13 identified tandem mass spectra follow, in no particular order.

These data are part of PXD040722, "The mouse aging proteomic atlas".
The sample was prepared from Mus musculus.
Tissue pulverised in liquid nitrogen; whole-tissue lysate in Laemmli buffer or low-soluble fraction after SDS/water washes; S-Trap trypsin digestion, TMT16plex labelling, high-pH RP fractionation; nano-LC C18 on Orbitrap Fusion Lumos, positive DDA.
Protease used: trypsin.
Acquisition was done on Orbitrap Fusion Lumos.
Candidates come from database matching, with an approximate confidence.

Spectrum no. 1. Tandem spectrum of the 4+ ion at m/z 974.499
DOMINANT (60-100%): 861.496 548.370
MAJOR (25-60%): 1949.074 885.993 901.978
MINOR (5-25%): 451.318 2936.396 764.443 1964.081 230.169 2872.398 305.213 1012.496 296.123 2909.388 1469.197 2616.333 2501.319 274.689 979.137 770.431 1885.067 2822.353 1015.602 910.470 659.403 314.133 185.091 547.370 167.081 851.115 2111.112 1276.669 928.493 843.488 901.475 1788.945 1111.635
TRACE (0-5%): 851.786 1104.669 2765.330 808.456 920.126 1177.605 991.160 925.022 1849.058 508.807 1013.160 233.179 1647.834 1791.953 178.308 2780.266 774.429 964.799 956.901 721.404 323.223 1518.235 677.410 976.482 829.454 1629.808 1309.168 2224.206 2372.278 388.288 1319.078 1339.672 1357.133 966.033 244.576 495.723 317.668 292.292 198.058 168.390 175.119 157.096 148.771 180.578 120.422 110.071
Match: [+304.2071]-YK[+304.2071]DSAQK[+304.2071]DDM[+15.9949]IFEDC[+45.9877]GNVPSEPK[+304.2071] - highly likely, 90%
Source protein: Sodium/potassium-transporting ATPase subunit beta-1 (Atp1b1, P14094)
What each peak is: 451.318: y1 | 548.370: y2 | 274.689: y2++ | 677.410: y3 | 764.443: y4 | 861.496: y5 | 1015.602: b3 | 1849.058: b8 | 1964.081: b9 | 2111.112: b10 | 2224.206: b11 | 979.137: b17+++ | 659.403: y3-H2O | 843.488: y5-H2O | 296.123: internal PSE-H2O | 314.133: internal PSE | 305.213: whole tag

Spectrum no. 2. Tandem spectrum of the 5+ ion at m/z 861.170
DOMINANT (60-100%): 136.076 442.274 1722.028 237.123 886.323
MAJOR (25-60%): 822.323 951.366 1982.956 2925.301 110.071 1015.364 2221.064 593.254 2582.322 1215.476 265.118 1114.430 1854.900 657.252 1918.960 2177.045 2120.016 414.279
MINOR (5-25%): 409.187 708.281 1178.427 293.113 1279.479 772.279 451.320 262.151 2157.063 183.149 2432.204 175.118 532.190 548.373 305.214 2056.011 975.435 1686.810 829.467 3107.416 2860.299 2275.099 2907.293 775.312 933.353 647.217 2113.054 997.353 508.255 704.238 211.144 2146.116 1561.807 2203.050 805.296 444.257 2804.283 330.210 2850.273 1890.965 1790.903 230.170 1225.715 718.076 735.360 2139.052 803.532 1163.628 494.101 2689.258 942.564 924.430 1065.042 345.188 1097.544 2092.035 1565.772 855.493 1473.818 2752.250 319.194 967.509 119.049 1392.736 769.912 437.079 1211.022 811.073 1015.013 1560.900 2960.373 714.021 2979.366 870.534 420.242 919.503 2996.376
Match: [+304.2071]-HPEM[+15.9949]LLRPENC[+45.9877]PAQHTPIC[+45.9877]GDDGVTYENDC[+45.9877]VM[+15.9949]SR - highly likely, 90%
Source protein: Agrin (Agrn, A2ASQ1)
What each peak is: 175.118: y1 | 262.151: y2 | 409.187: y3 | 508.255: y4 | 657.252: y5 | 772.279: y6 | 886.323: y7 | 1015.364: y8 | 1178.427: y9 | 1279.479: y10 | 442.274: b1 | 1686.810: b11 | 1854.900: b13 | 1982.956: b14 | 2120.016: b15 | 2221.064: b16 | 811.073: b18+++ | 2752.250: b21 | 975.435: b23+++ | 345.188: y3-CH4SO | 444.257: y4-CH4SO | 593.254: y5-CH4SO | 708.281: y6-CH4SO | 822.323: y7-CH4SO | 951.366: y8-CH4SO | 997.353: y8-H2O | 1114.430: y9-CH4SO | 1215.476: y21-H2O++ | 1473.818: b10-CH4SO | 1790.903: b13-CH4SO | 1918.960: b14-CH4SO | 2056.011: b15-CH4SO | 2157.063: b16-CH4SO | 2203.050: b16-H2O | 2860.299: b23-CH4SO | 2907.293: b23-NH3 | 414.279: a1 | 2092.035: a15 | 183.149: internal PI-CO | 211.144: internal PI | 237.123: internal TY-CO | 265.118: internal TY | 293.113: internal YE | 437.079: internal C[+45.9877]GDD | 532.190: internal PIC[+45.9877]GD | 647.217: internal PIC[+45.9877]GDD | 110.071: immonium H | 136.076: immonium Y | 305.214: whole tag

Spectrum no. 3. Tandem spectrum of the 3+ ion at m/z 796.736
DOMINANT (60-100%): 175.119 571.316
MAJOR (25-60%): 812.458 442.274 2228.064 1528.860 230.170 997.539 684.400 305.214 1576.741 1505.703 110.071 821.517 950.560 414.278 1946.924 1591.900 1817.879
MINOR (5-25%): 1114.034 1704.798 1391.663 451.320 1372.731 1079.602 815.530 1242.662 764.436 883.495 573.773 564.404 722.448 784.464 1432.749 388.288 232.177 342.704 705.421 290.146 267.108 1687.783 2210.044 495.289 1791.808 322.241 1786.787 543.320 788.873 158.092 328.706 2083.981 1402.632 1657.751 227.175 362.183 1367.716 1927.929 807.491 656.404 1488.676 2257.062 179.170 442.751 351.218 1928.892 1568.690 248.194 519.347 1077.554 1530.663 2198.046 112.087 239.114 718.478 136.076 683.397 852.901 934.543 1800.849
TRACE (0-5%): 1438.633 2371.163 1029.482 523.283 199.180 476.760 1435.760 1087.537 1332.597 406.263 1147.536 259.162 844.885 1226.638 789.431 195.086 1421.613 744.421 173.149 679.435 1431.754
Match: [+304.2071]-HELQANC[+45.9877]YEEVK[+304.2071]DR - highly likely, 90%
Source protein: Cofilin-1 (Cfl1, P18760)
What each peak is: 175.119: y1 | 290.146: y2 | 722.448: y3 | 821.517: y4 | 950.560: y5 | 1079.602: y6 | 1242.662: y7 | 1391.663: y8 | 1505.703: y9 | 1576.741: y10 | 788.873: y10++ | 1704.798: y11 | 852.901: y11++ | 1817.879: y12 | 1946.924: y13 | 442.274: b1 | 571.316: b2 | 684.400: b3 | 342.704: b3++ | 812.458: b4 | 883.495: b5 | 997.539: b6 | 573.773: b7++ | 1438.633: b9 | 158.092: y1-NH3 | 705.421: y3-NH3 | 1488.676: y9-NH3 | 1687.783: y11-NH3 | 1800.849: y12-NH3 | 1421.613: b9-NH3 | 414.278: a1 | 543.320: a2 | 656.404: a3 | 784.464: a4 | 110.071: immonium H | 112.087: immonium R-NH3 | 136.076: immonium Y | 305.214: whole tag

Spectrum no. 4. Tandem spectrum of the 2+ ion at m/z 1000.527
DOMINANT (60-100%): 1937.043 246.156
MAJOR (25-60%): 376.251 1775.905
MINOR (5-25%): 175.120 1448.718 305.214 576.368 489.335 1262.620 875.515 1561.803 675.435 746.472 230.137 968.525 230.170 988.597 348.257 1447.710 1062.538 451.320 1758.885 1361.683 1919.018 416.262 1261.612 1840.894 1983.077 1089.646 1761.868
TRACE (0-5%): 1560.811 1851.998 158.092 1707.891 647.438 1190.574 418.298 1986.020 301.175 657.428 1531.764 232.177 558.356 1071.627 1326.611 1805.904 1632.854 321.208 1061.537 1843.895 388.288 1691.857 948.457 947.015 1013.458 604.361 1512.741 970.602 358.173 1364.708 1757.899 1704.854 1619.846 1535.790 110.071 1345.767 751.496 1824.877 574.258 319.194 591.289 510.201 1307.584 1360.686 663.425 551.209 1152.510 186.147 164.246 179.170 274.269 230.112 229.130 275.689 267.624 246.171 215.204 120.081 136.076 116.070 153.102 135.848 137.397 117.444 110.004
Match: (+304.21)-ALSVAELTQQM(+15.99)FDAR - almost certain, 99%
Chemical formula: C80[13C]7H143N21[15N]2O28S
Backbone bonds with an ion: 11 of 14
Source protein: Tubulin beta-1 chain (Tubb1, A2AQ07)
Residues the ladder does not order: M11-D13
What each peak is: 175.120: y1 | 246.156: y2 | 376.251: b1 | 489.335: b2 | 576.368: b3 | 675.435: b4 | 746.472: b5 | 875.515: b6 | 988.597: b7 | 1089.646: b8 | 1345.767: b10 | 158.092: y1-NH3 | 229.130: y2-NH3 | 591.289: y5-CH4SO | 948.457: y8-CH4SO | 1061.537: y9-CH4SO | 1190.574: y10-CH4SO | 1261.612: y11-CH4SO | 1360.686: y12-CH4SO | 1447.710: y13-CH4SO | 558.356: b3-H2O | 657.428: b4-H2O | 1071.627: b8-H2O | 348.257: a1 | 647.438: a4 | 968.525: p-CH4SO++ | 358.173: internal TQQ | 120.081: immonium F | 305.214: whole tag

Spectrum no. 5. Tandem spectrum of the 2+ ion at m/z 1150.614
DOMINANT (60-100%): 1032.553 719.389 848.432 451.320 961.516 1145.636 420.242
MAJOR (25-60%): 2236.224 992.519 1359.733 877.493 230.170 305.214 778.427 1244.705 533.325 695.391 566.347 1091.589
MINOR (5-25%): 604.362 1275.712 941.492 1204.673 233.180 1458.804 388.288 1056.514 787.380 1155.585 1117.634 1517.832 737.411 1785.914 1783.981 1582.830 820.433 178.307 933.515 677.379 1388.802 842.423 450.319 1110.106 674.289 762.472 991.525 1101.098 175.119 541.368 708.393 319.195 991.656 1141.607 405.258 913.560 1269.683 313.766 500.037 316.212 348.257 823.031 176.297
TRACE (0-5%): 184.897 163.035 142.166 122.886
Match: (+304.21)-DLADELALVDVM(+15.99)EDK(+304.21) - almost certain, 99%
Chemical formula: C87[13C]14H168N18[15N]4O35S
Backbone bonds with an ion: 14 of 14
Source protein: L-lactate dehydrogenase A chain (Ldha, P06151)
Residues the ladder does not order: none
What each peak is: 451.320: y1 | 566.347: y2 | 695.391: y3 | 842.423: y4 | 941.492: y5 | 1056.514: y6 | 1155.585: y7 | 420.242: b1 | 533.325: b2 | 604.362: b3 | 719.389: b4 | 848.432: b5 | 961.516: b6 | 1032.553: b7 | 1145.636: b8 | 1244.705: b9 | 1359.733: b10 | 1458.804: b11 | 677.379: y3-H2O | 778.427: y4-CH4SO | 877.493: y5-CH4SO | 992.519: y6-CH4SO | 1091.589: y7-CH4SO | 1204.673: y8-CH4SO | 1275.712: y9-CH4SO | 1388.802: y10-CH4SO | 1517.832: y11-CH4SO | 1785.914: b14-CH4SO | 820.433: a5 | 933.515: a6 | 1141.607: p-H2O++ | 305.214: whole tag

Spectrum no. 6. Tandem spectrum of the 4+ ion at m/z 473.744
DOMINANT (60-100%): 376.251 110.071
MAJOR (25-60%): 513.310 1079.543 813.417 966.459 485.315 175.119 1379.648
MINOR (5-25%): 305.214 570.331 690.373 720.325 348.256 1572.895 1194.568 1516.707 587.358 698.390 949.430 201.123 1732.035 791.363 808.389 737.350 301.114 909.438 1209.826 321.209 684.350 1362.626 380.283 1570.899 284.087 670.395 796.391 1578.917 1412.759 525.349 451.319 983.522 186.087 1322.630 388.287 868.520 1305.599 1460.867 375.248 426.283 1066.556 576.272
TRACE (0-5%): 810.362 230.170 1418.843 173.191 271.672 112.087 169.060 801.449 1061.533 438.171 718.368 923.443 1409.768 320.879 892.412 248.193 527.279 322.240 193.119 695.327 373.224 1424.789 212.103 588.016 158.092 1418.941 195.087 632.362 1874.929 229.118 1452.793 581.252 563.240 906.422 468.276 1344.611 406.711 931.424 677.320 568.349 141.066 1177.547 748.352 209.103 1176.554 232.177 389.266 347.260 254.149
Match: [+304.2071]-AHGQDLGTAGSC[+45.9877]LRR - highly likely, 90%
Source protein: Collagen IV NC1 domain-containing protein (Col4a5, Q8BNS7)
What each peak is: 175.119: y1 | 737.350: y6 | 808.389: y7 | 909.438: y8 | 966.459: y9 | 1079.543: y10 | 1194.568: y11 | 1322.630: y12 | 1379.648: y13 | 1516.707: y14 | 376.251: b1 | 513.310: b2 | 570.331: b3 | 698.390: b4 | 813.417: b5 | 983.522: b7 | 158.092: y1-NH3 | 576.272: y4-NH3 | 720.325: y6-NH3 | 791.363: y7-NH3 | 892.412: y8-NH3 | 949.430: y9-NH3 | 1061.533: y10-H2O | 1176.554: y11-H2O | 1177.547: y11-NH3 | 1305.599: y12-NH3 | 1362.626: y13-NH3 | 796.391: b5-NH3 | 1066.556: b8-H2O | 348.256: a1 | 485.315: a2 | 670.395: a4 | 186.087: internal GQ | 195.087: internal HG | 201.123: internal DL-CO | 229.118: internal DL | 301.114: internal GQD | 438.171: internal HGQD | 110.071: immonium H | 112.087: immonium R-NH3 | 305.214: whole tag

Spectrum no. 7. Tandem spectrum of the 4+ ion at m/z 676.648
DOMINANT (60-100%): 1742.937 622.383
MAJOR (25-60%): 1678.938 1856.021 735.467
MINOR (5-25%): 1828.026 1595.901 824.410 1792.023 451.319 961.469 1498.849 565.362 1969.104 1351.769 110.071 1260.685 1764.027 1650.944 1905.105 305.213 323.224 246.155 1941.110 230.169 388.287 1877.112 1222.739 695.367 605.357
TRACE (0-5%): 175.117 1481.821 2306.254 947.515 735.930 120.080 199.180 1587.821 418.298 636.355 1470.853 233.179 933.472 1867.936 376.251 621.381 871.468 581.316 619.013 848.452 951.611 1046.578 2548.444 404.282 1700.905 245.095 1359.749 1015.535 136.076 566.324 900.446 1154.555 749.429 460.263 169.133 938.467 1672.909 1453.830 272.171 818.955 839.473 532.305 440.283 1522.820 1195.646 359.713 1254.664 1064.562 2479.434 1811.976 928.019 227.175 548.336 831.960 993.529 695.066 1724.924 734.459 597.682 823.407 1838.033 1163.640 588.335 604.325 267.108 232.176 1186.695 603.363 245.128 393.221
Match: (+304.21)-VK(+304.21)DRDEFPM(+15.99)ILIGNK(+304.21) - almost certain, 99%
Chemical formula: C103[13C]21H206N24[15N]6O33S
Backbone bonds with an ion: 12 of 14
Source protein: Ras-related protein R-Ras2 (Rras2, P62071)
Residues the ladder does not order: K2-D3, R4-D5
What each peak is: 451.319: y1 | 565.362: y2 | 622.383: y3 | 735.467: y4 | 603.363: y8++ | 1481.821: y10 | 404.282: b1 | 951.611: b3 | 1222.739: b5 | 1351.769: b6 | 1498.849: b7 | 1595.901: b8 | 1742.937: b9 | 1856.021: b10 | 1969.104: b11 | 548.336: y2-NH3 | 605.357: y3-NH3 | 1678.938: b9-CH4SO | 1724.924: b9-H2O | 1792.023: b10-CH4SO | 1905.105: b11-CH4SO | 1470.853: a7 | 1828.026: a10 | 1941.110: a11 | 199.180: internal IL-CO | 227.175: internal IL | 245.095: internal PM(+15.99) | 245.128: internal FP | 120.080: immonium F | 305.213: whole tag

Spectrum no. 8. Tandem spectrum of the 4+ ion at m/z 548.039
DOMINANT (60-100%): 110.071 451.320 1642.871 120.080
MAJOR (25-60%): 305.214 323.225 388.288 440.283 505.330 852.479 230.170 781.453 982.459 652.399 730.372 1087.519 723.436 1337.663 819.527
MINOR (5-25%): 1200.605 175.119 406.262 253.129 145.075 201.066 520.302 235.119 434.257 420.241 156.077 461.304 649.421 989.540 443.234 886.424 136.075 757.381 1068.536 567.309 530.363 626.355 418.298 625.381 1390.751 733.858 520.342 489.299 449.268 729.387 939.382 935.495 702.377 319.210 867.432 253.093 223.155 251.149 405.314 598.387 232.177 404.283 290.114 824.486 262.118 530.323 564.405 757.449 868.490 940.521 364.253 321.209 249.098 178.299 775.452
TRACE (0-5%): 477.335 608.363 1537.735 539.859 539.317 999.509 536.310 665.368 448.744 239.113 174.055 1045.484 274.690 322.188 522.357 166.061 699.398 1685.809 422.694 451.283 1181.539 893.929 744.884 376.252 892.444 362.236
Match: [+304.2071]-TVFAEHISDEC[+45.9877]K[+304.2071]R - highly likely, 90%
Source protein: Large ribosomal subunit protein uL3 (Rpl3, P27659)
What each peak is: 175.119: y1 | 443.234: y4++ | 1087.519: y6 | 1200.605: y7 | 1337.663: y8 | 733.858: y9++ | 1537.735: y10 | 892.444: y12++ | 406.262: b1 | 505.330: b2 | 652.399: b3 | 723.436: b4 | 852.479: b5 | 989.540: b6 | 999.509: b12-NH3++ | 477.335: a2 | 824.486: a5 | 110.071: immonium H | 120.080: immonium F | 305.214: whole tag

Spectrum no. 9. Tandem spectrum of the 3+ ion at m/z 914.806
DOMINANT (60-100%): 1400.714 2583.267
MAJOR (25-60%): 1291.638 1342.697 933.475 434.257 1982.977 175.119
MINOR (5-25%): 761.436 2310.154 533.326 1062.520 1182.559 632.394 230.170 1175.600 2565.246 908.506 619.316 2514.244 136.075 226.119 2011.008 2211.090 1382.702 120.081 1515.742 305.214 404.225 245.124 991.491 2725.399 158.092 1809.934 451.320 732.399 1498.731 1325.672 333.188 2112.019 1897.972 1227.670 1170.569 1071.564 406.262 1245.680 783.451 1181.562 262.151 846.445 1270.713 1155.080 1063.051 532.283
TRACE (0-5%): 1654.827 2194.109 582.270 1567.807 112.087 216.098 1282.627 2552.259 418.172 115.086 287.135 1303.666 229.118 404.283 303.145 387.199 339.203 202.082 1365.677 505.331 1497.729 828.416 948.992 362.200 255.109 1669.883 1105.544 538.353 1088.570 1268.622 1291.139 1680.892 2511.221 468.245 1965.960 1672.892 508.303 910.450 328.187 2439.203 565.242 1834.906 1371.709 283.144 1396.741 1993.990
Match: (+304.21)-EVVEFYRDPQLESNLSQAASR - almost certain, 99%
Chemical formula: C113[13C]7H189N31[15N]2O40
Backbone bonds with an ion: 20 of 20
Source protein: Envoplakin (Evpl, Q9D952)
Residues the ladder does not order: none
What each peak is: 175.119: y1 | 262.151: y2 | 333.188: y3 | 404.225: y4 | 532.283: y5 | 619.316: y6 | 732.399: y7 | 846.445: y8 | 933.475: y9 | 1062.520: y10 | 1175.600: y11 | 1303.666: y12 | 1400.714: y13 | 1515.742: y14 | 1834.906: y16 | 991.491: y17++ | 1105.544: y19++ | 1155.080: y20++ | 434.257: b1 | 533.326: b2 | 632.394: b3 | 761.436: b4 | 908.506: b5 | 1071.564: b6 | 1227.670: b7 | 1342.697: b8 | 1567.807: b10 | 1680.892: b11 | 1809.934: b12 | 948.992: b13++ | 2011.008: b14 | 158.092: y1-NH3 | 245.124: y2-NH3 | 387.199: y4-NH3 | 1382.702: y13-H2O | 1497.729: y14-H2O | 1654.827: y15-NH3 | 1325.672: b8-NH3 | 1993.990: b14-NH3 | 2194.109: b16-NH3 | 406.262: a1 | 505.331: a2 | 1371.709: p++ | 202.082: internal SN | 216.098: internal SQ | 226.119: internal PQ | 229.118: internal VE | 287.135: internal SQA | 328.187: internal VVE | 339.203: internal PQL | 468.245: internal PQLE | 582.270: internal FYRD | 112.087: immonium R-NH3 | 120.081: immonium F | 136.075: immonium Y | 305.214: whole tag

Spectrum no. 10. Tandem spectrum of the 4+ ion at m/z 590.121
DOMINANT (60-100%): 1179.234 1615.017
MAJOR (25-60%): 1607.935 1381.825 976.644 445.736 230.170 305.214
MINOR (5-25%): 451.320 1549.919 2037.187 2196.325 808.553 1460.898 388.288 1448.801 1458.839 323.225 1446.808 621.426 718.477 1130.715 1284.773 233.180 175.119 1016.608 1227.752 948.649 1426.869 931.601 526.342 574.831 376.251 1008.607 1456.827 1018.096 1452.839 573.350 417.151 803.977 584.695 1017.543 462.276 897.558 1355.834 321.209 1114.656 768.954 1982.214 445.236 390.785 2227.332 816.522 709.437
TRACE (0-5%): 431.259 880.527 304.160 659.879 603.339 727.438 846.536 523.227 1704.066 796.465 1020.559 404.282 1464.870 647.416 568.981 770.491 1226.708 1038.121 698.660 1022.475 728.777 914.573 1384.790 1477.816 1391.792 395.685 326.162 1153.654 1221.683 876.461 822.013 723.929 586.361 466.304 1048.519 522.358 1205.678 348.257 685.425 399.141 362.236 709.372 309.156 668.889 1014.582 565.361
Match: (+304.21)-AK(+304.21)PAPGPGAAPVAGK(+304.21)R - almost certain, 99%
Chemical formula: C88[13C]21H184N24[15N]6O26
Backbone bonds with an ion: 7 of 15
Source protein: U3 small nucleolar RNA-interacting protein 2 (Rrp9, Q91WM3)
Residues the ladder does not order: P3-A4, P5-G6, P7-A9, P11-K15
What each peak is: 175.119: y1 | 931.601: y6 | 466.304: y6++ | 1381.825: y12 | 1549.919: y14 | 1982.214: y15 | 376.251: b1 | 808.553: b2 | 976.644: b4 | 1130.715: b6 | 1355.834: b9 | 1426.869: b10 | 647.416: y3-NH3 | 914.573: y6-NH3 | 348.257: a1 | 948.649: a4 | 1179.234: p++ | 309.156: internal PGPG | 305.214: whole tag

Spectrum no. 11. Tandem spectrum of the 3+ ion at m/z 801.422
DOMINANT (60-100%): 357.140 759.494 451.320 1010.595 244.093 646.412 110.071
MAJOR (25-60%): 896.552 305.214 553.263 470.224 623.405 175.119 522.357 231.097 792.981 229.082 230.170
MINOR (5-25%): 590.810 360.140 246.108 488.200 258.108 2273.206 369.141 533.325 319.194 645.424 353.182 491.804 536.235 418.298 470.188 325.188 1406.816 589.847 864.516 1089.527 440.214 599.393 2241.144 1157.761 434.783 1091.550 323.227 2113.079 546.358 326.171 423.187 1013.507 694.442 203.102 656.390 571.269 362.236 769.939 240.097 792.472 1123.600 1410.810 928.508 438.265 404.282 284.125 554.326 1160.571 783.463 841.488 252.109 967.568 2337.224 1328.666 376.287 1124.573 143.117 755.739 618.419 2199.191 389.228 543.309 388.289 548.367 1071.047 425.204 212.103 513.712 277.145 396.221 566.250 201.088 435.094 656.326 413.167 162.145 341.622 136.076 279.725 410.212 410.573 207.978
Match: [+304.2071]-VELLHNPAFC[+45.9877]SM[+15.9949]ATAK[+304.2071] - highly likely, 90%
Source protein: Complement C3 (C3, P01027)
What each peak is: 451.320: y1 | 522.357: y2 | 623.405: y3 | 694.442: y4 | 928.508: y6 | 404.282: b1 | 533.325: b2 | 646.412: b3 | 759.494: b4 | 896.552: b5 | 1010.595: b6 | 554.326: b7++ | 589.847: b8++ | 864.516: y6-CH4SO | 1013.507: y7-CH4SO | 1160.571: y8-CH4SO | 1328.666: y10-CH4SO | 376.287: a1 | 618.419: a3 | 110.071: immonium H | 305.214: whole tag

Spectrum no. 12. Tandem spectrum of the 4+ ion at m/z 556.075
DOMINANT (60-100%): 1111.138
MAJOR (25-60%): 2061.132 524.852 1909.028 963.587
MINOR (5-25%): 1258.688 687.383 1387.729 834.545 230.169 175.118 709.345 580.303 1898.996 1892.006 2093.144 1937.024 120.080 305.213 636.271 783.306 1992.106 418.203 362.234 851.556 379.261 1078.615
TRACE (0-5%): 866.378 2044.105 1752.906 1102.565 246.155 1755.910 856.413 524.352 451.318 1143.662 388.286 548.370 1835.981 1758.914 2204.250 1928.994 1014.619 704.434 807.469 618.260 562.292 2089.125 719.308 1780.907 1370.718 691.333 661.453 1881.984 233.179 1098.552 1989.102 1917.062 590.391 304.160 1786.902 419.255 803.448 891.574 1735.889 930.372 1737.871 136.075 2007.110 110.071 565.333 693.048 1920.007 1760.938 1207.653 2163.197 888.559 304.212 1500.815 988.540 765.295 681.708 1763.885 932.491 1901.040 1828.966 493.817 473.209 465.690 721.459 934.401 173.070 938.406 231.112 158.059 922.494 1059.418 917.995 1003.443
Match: (+304.21)-NK(+304.21)YEDEINK(+304.21)R - almost certain, 99%
Chemical formula: C79[13C]21H164N20[15N]6O29
Backbone bonds with an ion: 9 of 9
Residues the ladder does not order: none
What each peak is: 175.118: y1 | 304.212: y2++ | 721.459: y3 | 834.545: y4 | 963.587: y5 | 1078.615: y6 | 1207.653: y7 | 1370.718: y8 | 419.255: b1 | 851.556: b2 | 1014.619: b3 | 1143.662: b4 | 1258.688: b5 | 1387.729: b6 | 1500.815: b7 | 590.391: y2-NH3 | 704.434: y3-NH3 | 1111.138: p++ | 136.075: immonium Y | 305.213: whole tag

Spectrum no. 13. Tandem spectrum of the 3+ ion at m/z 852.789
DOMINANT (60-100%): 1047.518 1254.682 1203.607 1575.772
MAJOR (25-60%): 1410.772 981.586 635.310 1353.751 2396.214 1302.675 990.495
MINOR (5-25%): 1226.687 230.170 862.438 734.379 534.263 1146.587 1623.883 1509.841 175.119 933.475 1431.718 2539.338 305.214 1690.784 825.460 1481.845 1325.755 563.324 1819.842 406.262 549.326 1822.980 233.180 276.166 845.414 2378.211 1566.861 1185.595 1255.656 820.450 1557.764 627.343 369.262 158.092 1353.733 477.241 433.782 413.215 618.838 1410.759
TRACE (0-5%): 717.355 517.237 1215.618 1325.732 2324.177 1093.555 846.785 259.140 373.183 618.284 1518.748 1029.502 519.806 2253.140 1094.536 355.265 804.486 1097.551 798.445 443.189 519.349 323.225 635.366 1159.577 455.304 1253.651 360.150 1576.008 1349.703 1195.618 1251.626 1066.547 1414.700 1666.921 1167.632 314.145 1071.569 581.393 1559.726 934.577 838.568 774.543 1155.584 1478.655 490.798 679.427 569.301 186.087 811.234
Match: (+304.21)-K(+304.21)EDGSEVGVGGAQVTGSNTR - almost certain, 99%
Chemical formula: C93[13C]14H180N28[15N]4O39
Backbone bonds with an ion: 18 of 19
Residues the ladder does not order: S17-N18
What each peak is: 175.119: y1 | 276.166: y2 | 477.241: y4 | 534.263: y5 | 635.310: y6 | 734.379: y7 | 862.438: y8 | 933.475: y9 | 990.495: y10 | 1047.518: y11 | 1146.587: y12 | 1203.607: y13 | 1302.675: y14 | 1431.718: y15 | 1518.748: y16 | 1575.772: y17 | 1690.784: y18 | 1819.842: y19 | 369.262: b1++ | 433.782: b2++ | 981.586: b3 | 519.806: b4++ | 563.324: b5++ | 1254.682: b6 | 1353.751: b7 | 1410.772: b8 | 1509.841: b9 | 1566.861: b10 | 1623.883: b11 | 1822.980: b13 | 158.092: y1-NH3 | 259.140: y2-NH3 | 373.183: y3-NH3 | 517.237: y5-NH3 | 618.284: y6-NH3 | 717.355: y7-NH3 | 845.414: y8-NH3 | 1029.502: y11-H2O | 1185.595: y13-H2O | 1414.700: y15-NH3 | 1557.764: y17-H2O | 618.838: b6-H2O++ | 838.568: a2 | 1226.687: a6 | 1325.755: a7 | 1481.845: a9 | 846.785: p-H2O+++ | 186.087: internal GGA | 314.145: internal GGAQ | 360.150: internal TGSN | 305.214: whole tag